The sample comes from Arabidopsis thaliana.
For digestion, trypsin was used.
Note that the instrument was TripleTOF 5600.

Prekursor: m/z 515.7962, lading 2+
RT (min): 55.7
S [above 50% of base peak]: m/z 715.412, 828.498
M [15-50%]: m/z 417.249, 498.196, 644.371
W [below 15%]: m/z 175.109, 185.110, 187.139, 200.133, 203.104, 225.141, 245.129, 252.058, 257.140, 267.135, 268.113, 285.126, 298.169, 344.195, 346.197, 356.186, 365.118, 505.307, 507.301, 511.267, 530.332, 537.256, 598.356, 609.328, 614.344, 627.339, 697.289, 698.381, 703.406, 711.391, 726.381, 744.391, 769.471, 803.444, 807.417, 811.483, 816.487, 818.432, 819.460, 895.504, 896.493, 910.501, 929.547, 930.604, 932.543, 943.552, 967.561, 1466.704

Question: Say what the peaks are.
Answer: 417.249 y3 +IER, 530.332 y4 +L, 644.371 y5 +N, 715.412 y6 +A, 828.498 y7 +I, 929.547 y8 +T, 203.104 b2 +TT, 698.381 y6-17, 175.109 a2

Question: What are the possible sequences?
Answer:
* TTIANLIER (confidence 0.99)